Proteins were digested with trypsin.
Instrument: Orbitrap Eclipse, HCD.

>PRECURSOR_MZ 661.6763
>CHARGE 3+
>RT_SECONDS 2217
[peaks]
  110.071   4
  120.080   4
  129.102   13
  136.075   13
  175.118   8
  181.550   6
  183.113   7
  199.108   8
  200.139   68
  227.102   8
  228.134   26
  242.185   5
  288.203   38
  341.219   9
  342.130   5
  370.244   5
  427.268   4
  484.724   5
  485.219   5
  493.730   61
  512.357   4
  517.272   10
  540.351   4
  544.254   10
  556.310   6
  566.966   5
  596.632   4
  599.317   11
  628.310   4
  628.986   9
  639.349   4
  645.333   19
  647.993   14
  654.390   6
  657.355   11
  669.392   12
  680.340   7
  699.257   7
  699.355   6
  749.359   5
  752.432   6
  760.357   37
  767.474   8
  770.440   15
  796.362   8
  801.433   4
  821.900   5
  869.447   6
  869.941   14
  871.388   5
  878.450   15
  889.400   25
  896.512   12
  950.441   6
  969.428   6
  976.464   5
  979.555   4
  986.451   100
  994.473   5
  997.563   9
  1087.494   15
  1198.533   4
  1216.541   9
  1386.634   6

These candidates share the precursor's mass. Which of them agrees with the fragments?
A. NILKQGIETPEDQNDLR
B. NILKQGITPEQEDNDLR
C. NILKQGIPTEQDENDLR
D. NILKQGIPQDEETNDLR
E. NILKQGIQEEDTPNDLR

Candidate A, NILKQGIETPEDQNDLR.

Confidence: near certain, 99%
Assigned peaks:
y1 175.12
internal-TP 199.11
a2 200.14
internal-PE 227.10
b2 228.13
internal-LK 242.19
y2 288.20
b3 341.22
internal-PED 342.13
internal-LKQ 370.24
internal-LKQG 427.27
y8-18^2+ 484.72
y8-17^2+ 485.22
y8^2+ 493.73
y4 517.27
y9^2+ 544.25
y5-17 628.31
y5 645.33
b6 654.39
internal-PEDQND 699.26
y6 760.36
b7 767.47
y14^2+ 821.90
y15-18^2+ 869.45
y15-17^2+ 869.94
y7-18 871.39
y15^2+ 878.45
y7 889.40
b8 896.51
y8-17 969.43
b9-18 979.56
y8 986.45
b9 997.56
y9 1087.49
y10-18 1198.53
y10 1216.54
y12 1386.63